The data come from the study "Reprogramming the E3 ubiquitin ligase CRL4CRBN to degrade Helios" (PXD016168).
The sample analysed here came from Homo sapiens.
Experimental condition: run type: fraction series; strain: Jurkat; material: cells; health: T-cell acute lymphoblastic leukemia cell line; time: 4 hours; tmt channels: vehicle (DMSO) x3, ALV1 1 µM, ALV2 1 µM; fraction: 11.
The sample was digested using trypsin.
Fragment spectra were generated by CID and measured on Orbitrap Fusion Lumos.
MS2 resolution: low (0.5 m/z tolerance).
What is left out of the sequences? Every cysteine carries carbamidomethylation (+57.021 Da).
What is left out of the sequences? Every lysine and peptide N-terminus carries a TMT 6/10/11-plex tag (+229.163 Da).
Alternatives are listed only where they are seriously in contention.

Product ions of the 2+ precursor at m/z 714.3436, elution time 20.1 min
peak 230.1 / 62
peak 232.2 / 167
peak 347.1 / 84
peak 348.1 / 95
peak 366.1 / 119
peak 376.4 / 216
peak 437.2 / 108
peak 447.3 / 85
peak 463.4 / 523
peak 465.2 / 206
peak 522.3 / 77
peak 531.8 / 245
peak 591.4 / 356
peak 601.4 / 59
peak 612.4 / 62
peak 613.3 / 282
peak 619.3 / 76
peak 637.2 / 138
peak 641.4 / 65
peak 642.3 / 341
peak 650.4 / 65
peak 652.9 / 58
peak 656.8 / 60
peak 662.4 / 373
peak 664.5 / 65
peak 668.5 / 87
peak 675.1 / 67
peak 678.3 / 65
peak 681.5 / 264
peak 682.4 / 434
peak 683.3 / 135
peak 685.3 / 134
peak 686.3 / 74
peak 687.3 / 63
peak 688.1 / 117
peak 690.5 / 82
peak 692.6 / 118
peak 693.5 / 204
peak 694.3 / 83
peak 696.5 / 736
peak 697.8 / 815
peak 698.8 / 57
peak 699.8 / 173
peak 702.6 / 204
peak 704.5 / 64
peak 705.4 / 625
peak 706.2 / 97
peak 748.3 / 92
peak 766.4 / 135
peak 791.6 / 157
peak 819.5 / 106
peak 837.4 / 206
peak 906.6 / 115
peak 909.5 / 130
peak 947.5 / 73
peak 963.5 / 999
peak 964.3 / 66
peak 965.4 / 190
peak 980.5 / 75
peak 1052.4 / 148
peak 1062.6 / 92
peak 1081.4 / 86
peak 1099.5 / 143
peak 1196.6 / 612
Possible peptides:
1. VYACGEATN[+0.9840]GR	60%
2. other	40%
Observed mass: 1426.673 Da
Peak annotations: y2 = 232.2; y3 = 347.1; b6 = 909.5; b7 = 980.5; b8 or y10-H2O = 1081.4; y10 = 1099.5; b9 = 1196.6